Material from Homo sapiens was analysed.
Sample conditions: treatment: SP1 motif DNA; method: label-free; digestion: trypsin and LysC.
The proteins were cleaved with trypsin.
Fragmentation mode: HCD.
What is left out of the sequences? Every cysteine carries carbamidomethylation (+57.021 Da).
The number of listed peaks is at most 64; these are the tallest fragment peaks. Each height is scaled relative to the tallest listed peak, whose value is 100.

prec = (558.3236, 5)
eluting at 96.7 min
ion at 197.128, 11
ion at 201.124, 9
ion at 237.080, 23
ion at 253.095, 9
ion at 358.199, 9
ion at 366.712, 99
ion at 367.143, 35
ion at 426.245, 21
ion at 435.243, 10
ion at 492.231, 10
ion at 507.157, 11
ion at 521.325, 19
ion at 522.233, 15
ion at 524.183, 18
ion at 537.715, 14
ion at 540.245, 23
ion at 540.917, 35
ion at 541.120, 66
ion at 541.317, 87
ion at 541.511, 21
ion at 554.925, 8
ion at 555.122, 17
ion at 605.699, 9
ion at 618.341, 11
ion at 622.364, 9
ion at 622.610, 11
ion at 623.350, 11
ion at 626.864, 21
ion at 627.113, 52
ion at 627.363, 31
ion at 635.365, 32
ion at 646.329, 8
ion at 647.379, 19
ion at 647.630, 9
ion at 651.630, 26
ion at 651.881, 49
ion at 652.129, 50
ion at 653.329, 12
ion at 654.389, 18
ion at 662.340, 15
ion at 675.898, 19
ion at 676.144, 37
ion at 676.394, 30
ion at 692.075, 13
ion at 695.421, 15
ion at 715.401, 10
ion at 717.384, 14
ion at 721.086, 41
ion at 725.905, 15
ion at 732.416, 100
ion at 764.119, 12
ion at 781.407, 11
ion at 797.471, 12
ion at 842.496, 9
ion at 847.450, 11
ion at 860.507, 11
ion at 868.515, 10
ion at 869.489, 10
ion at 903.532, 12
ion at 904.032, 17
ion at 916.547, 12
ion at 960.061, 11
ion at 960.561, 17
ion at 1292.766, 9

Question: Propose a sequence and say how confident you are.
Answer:
1) SPVNTKSLFKRLYSLALHPNAFKR, probability 0.99

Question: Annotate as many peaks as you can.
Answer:
732.416 y6
366.712 y6++
541.317 b14+++
541.120 y23^5 iso1
721.086 y18+++
540.917 y23^5
635.365 y5
627.363 y11++
521.325 y4
654.389 y16+++
960.561 b17++ iso1
555.122 prec-NH3^5 iso1
904.032 b16++ iso1
692.075 y17+++
797.471 y20+++
903.532 b16++
960.061 b17++
618.341 y5-NH3
715.401 y6-NH3
435.243 y7++
868.515 y22+++
869.489 y7
358.199 y6-NH3++
554.925 prec-NH3^5